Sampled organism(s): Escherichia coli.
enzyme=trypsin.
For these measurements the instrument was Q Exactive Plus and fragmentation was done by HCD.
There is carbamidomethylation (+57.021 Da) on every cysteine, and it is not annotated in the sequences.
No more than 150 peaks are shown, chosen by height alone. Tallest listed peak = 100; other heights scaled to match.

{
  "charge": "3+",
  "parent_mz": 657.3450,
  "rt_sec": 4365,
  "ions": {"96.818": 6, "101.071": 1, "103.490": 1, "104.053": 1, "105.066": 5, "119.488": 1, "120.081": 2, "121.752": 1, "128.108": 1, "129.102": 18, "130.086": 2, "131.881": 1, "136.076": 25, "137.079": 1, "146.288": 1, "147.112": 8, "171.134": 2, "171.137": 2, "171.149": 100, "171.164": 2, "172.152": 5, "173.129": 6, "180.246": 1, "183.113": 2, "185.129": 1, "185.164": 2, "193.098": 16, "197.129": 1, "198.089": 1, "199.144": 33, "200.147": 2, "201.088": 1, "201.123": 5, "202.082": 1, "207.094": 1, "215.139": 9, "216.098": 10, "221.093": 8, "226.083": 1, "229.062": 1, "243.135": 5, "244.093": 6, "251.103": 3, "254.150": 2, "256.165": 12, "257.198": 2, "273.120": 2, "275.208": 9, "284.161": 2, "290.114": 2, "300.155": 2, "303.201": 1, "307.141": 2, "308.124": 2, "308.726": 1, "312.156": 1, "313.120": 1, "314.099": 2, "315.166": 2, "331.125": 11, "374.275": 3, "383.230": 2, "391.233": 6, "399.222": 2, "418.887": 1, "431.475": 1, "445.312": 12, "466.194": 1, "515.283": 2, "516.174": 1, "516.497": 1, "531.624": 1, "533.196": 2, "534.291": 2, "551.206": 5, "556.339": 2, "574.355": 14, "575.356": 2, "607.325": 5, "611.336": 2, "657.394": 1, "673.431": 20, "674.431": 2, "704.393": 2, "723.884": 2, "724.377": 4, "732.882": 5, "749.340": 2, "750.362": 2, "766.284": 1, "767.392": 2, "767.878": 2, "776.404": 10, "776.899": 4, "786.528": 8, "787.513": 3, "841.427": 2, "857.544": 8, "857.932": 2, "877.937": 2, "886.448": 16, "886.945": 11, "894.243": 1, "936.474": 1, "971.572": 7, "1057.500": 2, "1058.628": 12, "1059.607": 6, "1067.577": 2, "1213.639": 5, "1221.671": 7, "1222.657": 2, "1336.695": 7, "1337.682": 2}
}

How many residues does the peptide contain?
Peptide length = 18 residues.

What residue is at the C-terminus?
Lysine (K).

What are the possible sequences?
VVGYSQDYSNAIVEAVKK [firm, 99%]

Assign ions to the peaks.
* 147.112 = y1
* 275.208 = y2
* 374.275 = y3
* 445.312 = y4
* 574.355 = y5
* 673.431 = y6
* 857.544 = y8
* 971.572 = y9
* 1058.628 = y10
* 1221.671 = y11
* 611.336 = y11²⁺
* 1336.695 = y12
* 732.882 = y13²⁺
* 776.404 = y14²⁺
* 857.932 = y15²⁺
* 886.448 = y16²⁺
* 199.144 = b2
* 256.165 = b3
* 749.340 = b7
* 129.102 = y1-H2O
* 130.086 = y1-NH3
* 257.198 = y2-H2O
* 556.339 = y5-H2O
* 723.884 = y13-H2O²⁺
* 724.377 = y13-NH3²⁺
* 767.392 = y14-H2O²⁺
* 767.878 = y14-NH3²⁺
* 877.937 = y16-NH3²⁺
* 171.149 = a2
* 185.129 = int(AI)
* 193.098 = int(GY-CO)
* 198.089 = int(SQ-H2O)
* 201.088 = int(EA)
* 202.082 = int(SN)
* 216.098 = int(SQ)
* 221.093 = int(GY)
* 244.093 = int(QD)
* 251.103 = int(YS)
* 273.120 = int(SNA)
* 290.114 = int(GYS-H2O)
* 300.155 = int(VEA)
* 308.124 = int(GYS)
* 331.125 = int(SQD)
* 399.222 = int(VEAV)
* 101.071 = imm. Q
* 136.076 = imm. Y
* 137.079 = imm. Y isotope
* 172.152 = a2 isotope
* 200.147 = b2 isotope
* 575.356 = y5 isotope
* 674.431 = y6 isotope
* 776.899 = y14²⁺ isotope
* 886.945 = y16²⁺ isotope

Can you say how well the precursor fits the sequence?
Taking 657.3458 as the calculated m/z, the error equals -1.3 ppm.

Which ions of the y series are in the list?
y1, y2, y3, y4, y5, y6, y8, y9, y10, y11, y12, y13, y14, y15 and y16.

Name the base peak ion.
m/z 171.149 represents a2, namely the first 2 residues (VV), charge 1+, minus CO.